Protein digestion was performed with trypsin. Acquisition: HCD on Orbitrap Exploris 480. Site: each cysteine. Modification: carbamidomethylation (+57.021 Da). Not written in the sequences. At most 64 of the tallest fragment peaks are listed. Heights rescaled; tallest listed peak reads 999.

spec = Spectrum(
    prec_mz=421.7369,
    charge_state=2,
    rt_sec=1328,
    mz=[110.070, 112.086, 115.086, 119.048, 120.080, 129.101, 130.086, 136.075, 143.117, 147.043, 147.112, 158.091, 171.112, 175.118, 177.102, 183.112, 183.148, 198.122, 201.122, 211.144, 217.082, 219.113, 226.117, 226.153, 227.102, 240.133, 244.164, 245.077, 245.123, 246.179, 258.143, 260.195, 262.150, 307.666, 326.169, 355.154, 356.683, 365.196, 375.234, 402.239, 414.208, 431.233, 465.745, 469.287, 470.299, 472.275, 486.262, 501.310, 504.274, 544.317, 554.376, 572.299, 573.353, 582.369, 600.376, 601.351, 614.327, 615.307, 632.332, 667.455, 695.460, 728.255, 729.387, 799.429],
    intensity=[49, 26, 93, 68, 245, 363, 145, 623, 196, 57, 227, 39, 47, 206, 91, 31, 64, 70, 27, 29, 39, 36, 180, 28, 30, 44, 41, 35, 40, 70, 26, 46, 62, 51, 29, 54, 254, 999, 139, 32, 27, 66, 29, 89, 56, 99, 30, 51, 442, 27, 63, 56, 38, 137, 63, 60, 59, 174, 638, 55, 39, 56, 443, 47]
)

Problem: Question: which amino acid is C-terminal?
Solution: R, arginine.

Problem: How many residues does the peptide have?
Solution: It contains 7 residues.

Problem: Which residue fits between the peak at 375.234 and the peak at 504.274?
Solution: Here the gap is 129.040, a match for glutamate (E) with its residue mass of 129.043.

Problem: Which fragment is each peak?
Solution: 112.086 = Imm-R-NH3 | 158.091 = y1-NH3 | 175.118 = y1 | 183.112 = internal-LS-H2O | 183.148 = a2 | 198.122 = internal-PQ-CO | 201.122 = internal-LS | 211.144 = b2 | 226.117 = internal-PQ | 245.123 = y2-NH3 | 262.150 = y2 | 307.666 = y5-H2O^2 | 356.683 = y6-NH3^2 | 365.196 = y6^2 | 375.234 = y3 | 486.262 = y4-H2O | 504.274 = y4 | 614.327 = y5-H2O | 615.307 = y5-NH3 | 632.332 = y5 | 729.387 = y6

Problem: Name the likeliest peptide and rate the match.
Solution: IPQELSR, very high, 99%

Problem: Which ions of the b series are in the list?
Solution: b2.